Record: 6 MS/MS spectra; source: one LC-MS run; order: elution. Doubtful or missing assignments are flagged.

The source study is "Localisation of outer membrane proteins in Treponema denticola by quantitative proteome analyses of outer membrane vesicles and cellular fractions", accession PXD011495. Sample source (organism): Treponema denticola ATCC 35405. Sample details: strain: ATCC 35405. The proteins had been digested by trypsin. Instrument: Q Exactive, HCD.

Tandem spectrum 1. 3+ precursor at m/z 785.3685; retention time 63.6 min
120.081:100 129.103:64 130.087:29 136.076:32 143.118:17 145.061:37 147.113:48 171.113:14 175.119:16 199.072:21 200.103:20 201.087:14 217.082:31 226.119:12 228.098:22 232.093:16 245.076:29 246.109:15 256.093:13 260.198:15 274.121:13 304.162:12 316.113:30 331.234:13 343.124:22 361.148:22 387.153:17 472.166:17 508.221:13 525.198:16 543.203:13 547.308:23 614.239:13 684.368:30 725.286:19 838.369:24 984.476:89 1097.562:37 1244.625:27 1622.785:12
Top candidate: SGTDEAAVSGSFFIGNEHSEALK via the M+1 peak (0.99)
What each peak is: 120.081 is immonium F, 129.103 is y1-18, 130.087 is y1-17, 143.118 is int AV-28, 145.061 is b2, 147.113 is y1, 171.113 is int AV, 199.072 is int TD-18, 201.087 is int EA, 217.082 is int TD, 228.098 is b3-18, 232.093 is int SGS, 245.076 is int DE, 246.109 is b3, 260.198 is y2, 316.113 is int DEA, 331.234 is y3, 343.124 is b4-18, 387.153 is int DEAA, 472.166 is b5-18, 543.203 is b6-18, 547.308 is y5, 614.239 is b7-18, 684.368 is y6, 984.476 is y9, 1097.562 is y10, 1244.625 is y11, 1622.785 is y15

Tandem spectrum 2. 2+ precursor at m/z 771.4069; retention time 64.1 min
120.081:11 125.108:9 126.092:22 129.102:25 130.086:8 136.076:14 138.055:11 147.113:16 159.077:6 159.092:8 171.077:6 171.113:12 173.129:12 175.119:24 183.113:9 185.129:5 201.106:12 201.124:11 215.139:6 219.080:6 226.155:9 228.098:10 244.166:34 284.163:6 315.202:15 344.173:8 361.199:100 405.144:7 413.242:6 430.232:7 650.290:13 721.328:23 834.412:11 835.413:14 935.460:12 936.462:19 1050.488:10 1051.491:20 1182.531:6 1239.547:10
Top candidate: (ac)-KNELETEILDAPK (0.30)
What each peak is: 129.102 is y1-18, 130.086 is y1-17, 147.113 is y1, 171.113 is b1, 226.155 is y2-18, 244.166 is y2, 315.202 is y3, 430.232 is y4

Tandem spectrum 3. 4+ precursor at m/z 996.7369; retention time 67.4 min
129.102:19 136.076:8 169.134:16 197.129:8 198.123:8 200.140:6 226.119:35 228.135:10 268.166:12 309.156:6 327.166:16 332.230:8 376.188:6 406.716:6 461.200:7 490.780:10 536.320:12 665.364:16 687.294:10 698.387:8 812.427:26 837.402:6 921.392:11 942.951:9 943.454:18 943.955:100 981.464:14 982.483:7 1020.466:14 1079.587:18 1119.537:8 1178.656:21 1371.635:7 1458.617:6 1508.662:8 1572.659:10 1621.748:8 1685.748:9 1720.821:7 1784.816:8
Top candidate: AKDGVNLNPVAVPQTSSGEYAVVINSDQM(ox)GSGDEGFGKK via the M+2 peak (0.90)
What each peak is: 129.102 is y1-18, 136.076 is immonium Y, 200.140 is b2, 268.166 is int PVA, 309.156 is int PQT-18, 327.166 is int PQT, 332.230 is y3, 406.716 is b8^2+, 536.320 is y5, 665.364 is y6, 698.387 is b7, 812.427 is b8, 981.464 is y10, 1079.587 is b11, 1178.656 is b12, 1458.617 is y14, 1508.662 is y15-64, 1572.659 is y15, 1621.748 is y16-64, 1685.748 is y16, 1720.821 is y17-64, 1784.816 is y17

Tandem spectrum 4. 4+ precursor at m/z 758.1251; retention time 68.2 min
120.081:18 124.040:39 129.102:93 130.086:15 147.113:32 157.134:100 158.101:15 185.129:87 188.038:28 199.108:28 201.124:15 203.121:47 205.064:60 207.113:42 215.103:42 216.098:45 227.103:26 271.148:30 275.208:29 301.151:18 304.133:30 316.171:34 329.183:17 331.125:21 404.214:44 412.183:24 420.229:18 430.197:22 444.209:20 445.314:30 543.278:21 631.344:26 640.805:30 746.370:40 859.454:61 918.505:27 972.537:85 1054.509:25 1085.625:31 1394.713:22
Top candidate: ALMVGM(ox)VTDAGTIDDKSFNQGTWEGIKK via the M+1 peak (0.85)
What each peak is: 120.081 is immonium F, 129.102 is y1-18, 130.086 is y1-17, 147.113 is y1, 157.134 is a2, 185.129 is b2, 275.208 is y2, 304.133 is int VGM(ox), 316.171 is b3, 445.314 is y4, 918.505 is y8, 1394.713 is y12

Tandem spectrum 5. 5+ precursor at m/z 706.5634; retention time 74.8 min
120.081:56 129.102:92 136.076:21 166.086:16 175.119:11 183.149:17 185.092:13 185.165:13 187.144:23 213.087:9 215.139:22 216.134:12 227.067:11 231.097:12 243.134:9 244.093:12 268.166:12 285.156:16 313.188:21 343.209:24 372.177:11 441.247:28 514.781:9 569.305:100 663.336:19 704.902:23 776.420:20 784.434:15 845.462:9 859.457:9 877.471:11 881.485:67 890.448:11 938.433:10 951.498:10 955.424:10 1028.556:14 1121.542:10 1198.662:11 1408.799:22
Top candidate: KYLEELTEDQTLVM(ox)ESGHPLGLFPSKPEAPR via the M+1 peak (0.90)
What each peak is: 120.081 is immonium F, 136.076 is immonium Y, 175.119 is y1, 185.092 is int PS, 187.144 is int LT-28, 213.087 is int TE-18, 215.139 is int LT, 216.134 is int SK, 231.097 is int TE, 243.134 is int LE, 244.093 is int DQ, 268.166 is int PLG, 285.156 is y5^2+, 313.188 is int PSK, 343.209 is y3, 372.177 is int LEE, 441.247 is y8^2+, 514.781 is y9^2+, 569.305 is y5, 663.336 is b5, 704.902 is y13^2+, 776.420 is b6, 784.434 is y7, 845.462 is y16^2+, 859.457 is b7-18, 877.471 is b7, 881.485 is y8, 1028.556 is y9, 1121.542 is b9, 1198.662 is y11, 1408.799 is y13

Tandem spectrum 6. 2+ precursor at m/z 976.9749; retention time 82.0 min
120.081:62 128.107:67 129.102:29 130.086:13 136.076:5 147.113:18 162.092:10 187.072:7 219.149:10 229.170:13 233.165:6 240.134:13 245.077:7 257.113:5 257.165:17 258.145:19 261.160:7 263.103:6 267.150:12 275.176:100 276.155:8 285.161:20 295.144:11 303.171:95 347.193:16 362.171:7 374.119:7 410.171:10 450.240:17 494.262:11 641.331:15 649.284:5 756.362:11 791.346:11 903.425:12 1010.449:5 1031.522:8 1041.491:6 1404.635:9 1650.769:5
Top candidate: (ac)-LFFVDEEKFDFFAEK (0.85)
What each peak is: 120.081 is immonium F, 128.107 is a1, 129.102 is y1-18, 130.086 is y1-17, 147.113 is y1, 245.077 is int DE, 258.145 is y2-18, 263.103 is int FD, 267.150 is int FF-28, 275.176 is a2, 276.155 is y2, 285.161 is b2-18, 295.144 is int FF, 303.171 is b2, 347.193 is y3, 362.171 is int FVD, 374.119 is int DEE, 410.171 is int FDF, 450.240 is b3, 494.262 is y4, 641.331 is y5, 756.362 is y6, 903.425 is y7, 1031.522 is y8, 1404.635 is y11, 1650.769 is y13